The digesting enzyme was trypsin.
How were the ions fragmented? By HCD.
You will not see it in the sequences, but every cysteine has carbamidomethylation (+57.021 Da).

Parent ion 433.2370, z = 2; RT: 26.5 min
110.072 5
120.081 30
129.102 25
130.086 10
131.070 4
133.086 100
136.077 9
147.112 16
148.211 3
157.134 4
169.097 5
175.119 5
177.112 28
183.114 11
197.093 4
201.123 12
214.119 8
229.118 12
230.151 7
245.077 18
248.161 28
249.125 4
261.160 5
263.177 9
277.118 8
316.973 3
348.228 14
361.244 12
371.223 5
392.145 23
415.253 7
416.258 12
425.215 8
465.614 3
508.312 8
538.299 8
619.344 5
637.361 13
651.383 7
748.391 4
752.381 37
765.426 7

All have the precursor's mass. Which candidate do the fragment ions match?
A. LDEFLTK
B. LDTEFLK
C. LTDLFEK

It's A: LDEFLTK.

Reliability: 0.99
What each peak is: 147.112 y1+, 248.161 y2+, 361.244 y3+, 508.312 y4+, 637.361 y5+, 752.381 y6+, 229.118 b2+, 129.102 y1-H2O+, 130.086 y1-NH3+, 230.151 y2-H2O+, 619.344 y5-H2O+, 201.123 a2+, 392.145 int(DEF), 120.081 immonium F